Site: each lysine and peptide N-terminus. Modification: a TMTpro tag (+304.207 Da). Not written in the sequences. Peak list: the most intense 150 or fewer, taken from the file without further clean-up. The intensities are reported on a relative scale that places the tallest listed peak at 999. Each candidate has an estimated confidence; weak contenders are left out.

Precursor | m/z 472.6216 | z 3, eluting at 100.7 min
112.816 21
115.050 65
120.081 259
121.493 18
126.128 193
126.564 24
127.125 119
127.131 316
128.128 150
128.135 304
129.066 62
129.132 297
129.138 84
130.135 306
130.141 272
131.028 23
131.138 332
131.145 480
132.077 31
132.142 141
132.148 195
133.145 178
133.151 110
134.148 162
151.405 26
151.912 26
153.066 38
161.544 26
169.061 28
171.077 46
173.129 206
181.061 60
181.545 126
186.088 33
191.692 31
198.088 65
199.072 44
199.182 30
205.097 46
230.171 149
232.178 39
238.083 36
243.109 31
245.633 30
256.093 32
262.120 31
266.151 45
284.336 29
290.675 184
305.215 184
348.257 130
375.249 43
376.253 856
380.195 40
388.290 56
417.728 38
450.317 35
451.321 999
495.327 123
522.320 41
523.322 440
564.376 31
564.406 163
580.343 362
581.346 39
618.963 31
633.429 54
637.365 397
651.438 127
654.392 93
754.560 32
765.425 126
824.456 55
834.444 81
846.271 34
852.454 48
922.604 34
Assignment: AFGGQSLK
How sure: 0.99
Mods: only the fixed ones
Molecular formula: C52[13C]14H108N12[15N]4O17
Error: +0.0 ppm
Bonds covered: 7 of 7
From protein: Succinate dehydrogenase [ubiquinone] flavoprotein subunit, mitochondrial (Sdha, Q8K2B3)
Residues: 172-179
Organism: Mus musculus
Neutral mass: 1414.843 Da
Peaks accounted for: 451.321 y1, 564.406 y2, 651.438 y3, 376.253 b1, 523.322 b2, 580.343 b3, 637.365 b4, 765.425 b5, 852.454 b6, 633.429 y3-H2O, 834.444 b6-H2O, 348.257 a1, 495.327 a2, 824.456 a6, 115.050 int. GG, 186.088 int. GQ, 205.097 int. FG, 243.109 int. GGQ, 262.120 int. FGG, 120.081 immonium F, 305.215 cleaved tag, 126.128 tag reporter, 127.125 tag reporter, 127.131 tag reporter, 128.128 tag reporter, 128.135 tag reporter, 129.132 tag reporter, 129.138 tag reporter, 130.135 tag reporter, 130.141 tag reporter, 131.138 tag reporter, 131.145 tag reporter, 132.142 tag reporter, 132.148 tag reporter, 133.145 tag reporter, 133.151 tag reporter, 134.148 tag reporter, 581.346 b3 M+1

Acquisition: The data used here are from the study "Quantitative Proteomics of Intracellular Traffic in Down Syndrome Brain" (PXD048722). Sample: Mus musculus. Sample details: strain: Ts65Dn x B6C3F1 offspring; material: cerebral cortex synaptic fraction; extract: Triton-insoluble synaptic fraction. Protease: trypsin. The mass spectrometer was Orbitrap Fusion.